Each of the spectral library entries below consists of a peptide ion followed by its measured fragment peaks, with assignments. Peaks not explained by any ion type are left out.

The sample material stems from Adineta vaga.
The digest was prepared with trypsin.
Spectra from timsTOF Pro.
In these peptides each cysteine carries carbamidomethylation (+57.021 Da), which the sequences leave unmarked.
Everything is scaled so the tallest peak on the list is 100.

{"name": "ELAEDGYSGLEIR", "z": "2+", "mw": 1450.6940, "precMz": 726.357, "msms": {"674.3833": [100.00, "y6"], "1009.4943": [78.61, "y9"], "894.4647": [78.32, "y8"], "587.3506": [52.78, "y5"], "837.4463": [41.65, "y7"], "1209.5763": [32.37, "y11"], "1139.5314": [28.05, "y10 M+1"], "1138.5336": [25.15, "y10"], "597.2548": [19.47, "b6-18"], "314.1724": [17.58, "b3"], "215.1363": [16.96, "a2"], "417.2482": [12.84, "y3"], "316.1153": [12.71, "internal AED"], "596.2870": [11.33, "y11-18^2"], "425.2057": [10.78, "b4-18"], "605.2950": [9.31, "y11^2"], "443.2120": [8.89, "b4"], "778.3312": [7.94, "b7"], "423.1489": [6.79, "internal DGYS"], "465.1647": [6.24, "internal EDGY"]}}
Confidence: secure

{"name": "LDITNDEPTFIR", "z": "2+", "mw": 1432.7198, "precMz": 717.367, "msms": {"633.3762": [100.00, "y5"], "1092.5345": [56.59, "y9"], "992.4866": [48.05, "y8 M+1"], "991.4856": [46.92, "y8"], "877.4409": [44.80, "y7"], "762.4132": [39.99, "y6"], "708.8578": [17.65, "prec-17^2"], "443.2531": [15.98, "b4"], "655.2921": [14.92, "b6-17"], "672.3198": [13.15, "b6"], "603.3114": [13.09, "y10^2"], "594.8055": [10.86, "y10-17^2"], "784.3401": [10.69, "b7-17"], "1075.5094": [10.36, "y9-17"], "801.3655": [10.25, "b7"], "708.3619": [9.90, "prec-18^2"], "342.1991": [8.94, "b3"], "546.7693": [8.46, "y9^2"], "229.1165": [8.44, "b2"], "1205.6184": [8.18, "y10"], "557.2937": [7.62, "b5"], "536.3170": [7.14, "y4"], "425.2404": [6.43, "b4-18"], "974.4637": [6.08, "y8-17"], "1320.6339": [5.27, "y11"], "651.8198": [4.96, "y11-18^2"], "616.3433": [4.56, "y5-17"]}}
Confidence: secure

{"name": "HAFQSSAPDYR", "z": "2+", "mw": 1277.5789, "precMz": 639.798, "msms": {"338.1758": [100.00, "y2"], "1070.4911": [72.49, "y9"], "923.4161": [48.43, "y8"], "795.3630": [43.05, "y7"], "630.7947": [35.81, "prec-18^2"], "941.4136": [35.81, "b9"], "1141.5298": [32.11, "y10"], "708.3344": [18.36, "y6"], "356.1696": [17.84, "b3"], "484.2299": [15.80, "b4"], "533.2368": [15.40, "y4-17"], "729.3298": [14.78, "b7"], "550.2630": [13.81, "y4"], "621.2941": [11.20, "y5"], "571.2646": [10.53, "b5"], "711.3216": [9.33, "b7-18"], "209.1050": [8.49, "b2"], "906.4058": [7.90, "y8-17"], "712.3132": [7.29, "b7-17"], "553.2560": [6.81, "b5-18"], "658.3060": [6.04, "b6"], "321.1574": [5.75, "y2-17"], "276.1341": [5.71, "internal FQ"], "405.1779": [5.57, "b8-17^2"]}}
Confidence: secure